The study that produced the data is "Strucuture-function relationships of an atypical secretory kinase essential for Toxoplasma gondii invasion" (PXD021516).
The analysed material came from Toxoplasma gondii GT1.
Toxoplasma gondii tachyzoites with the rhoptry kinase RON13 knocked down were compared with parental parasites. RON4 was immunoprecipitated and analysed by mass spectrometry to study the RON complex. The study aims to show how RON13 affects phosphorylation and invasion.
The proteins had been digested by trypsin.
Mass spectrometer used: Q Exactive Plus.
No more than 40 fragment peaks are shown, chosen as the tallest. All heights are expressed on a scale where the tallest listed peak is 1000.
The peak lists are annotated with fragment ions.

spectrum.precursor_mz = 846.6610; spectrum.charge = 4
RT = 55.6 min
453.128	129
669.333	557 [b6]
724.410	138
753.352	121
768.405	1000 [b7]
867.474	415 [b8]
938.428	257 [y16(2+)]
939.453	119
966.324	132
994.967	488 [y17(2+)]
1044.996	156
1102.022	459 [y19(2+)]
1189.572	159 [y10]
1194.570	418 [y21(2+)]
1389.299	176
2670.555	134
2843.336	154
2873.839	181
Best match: HVVFGEVVEGQDVLDEVEDVETDKSNDRPK
Conf.: 90%
Alternatives: -
Mods: none
Monoisotopic mass: 3382.6165 Da
Error: -0.5 ppm
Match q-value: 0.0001
From protein: peptidylprolyl isomerase (TGGT1_283850, S7UMS7)
Residues: 461-490
Taxon: Toxoplasma gondii
Observed mass: 3382.615 Da